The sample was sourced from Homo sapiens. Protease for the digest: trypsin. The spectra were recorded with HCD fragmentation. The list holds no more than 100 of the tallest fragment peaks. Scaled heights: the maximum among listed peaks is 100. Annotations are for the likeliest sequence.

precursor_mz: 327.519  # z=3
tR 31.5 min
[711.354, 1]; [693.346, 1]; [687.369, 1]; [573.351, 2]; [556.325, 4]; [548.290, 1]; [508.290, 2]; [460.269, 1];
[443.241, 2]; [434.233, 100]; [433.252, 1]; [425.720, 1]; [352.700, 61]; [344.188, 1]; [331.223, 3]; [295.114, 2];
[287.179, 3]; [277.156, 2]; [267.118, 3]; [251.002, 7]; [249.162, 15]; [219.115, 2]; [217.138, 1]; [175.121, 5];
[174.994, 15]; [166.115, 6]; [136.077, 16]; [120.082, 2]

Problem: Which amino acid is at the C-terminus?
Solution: R = arginine.

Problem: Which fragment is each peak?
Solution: 175.121 is y1, 331.223 is y2, 166.115 is y2^2, 460.269 is y3, 573.351 is y4, 287.179 is y4^2, 352.700 is y5^2, 434.233 is y6^2, 277.156 is b2, 443.241 is y3-NH3, 556.325 is y4-NH3, 687.369 is y5-NH3, 344.188 is y5-NH3^2, 425.720 is y6-NH3^2, 249.162 is a2, 267.118 is int. YM-CO, 295.114 is int. YM, 136.077 is Y immonium

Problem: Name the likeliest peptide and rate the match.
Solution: LYMLERR, 99%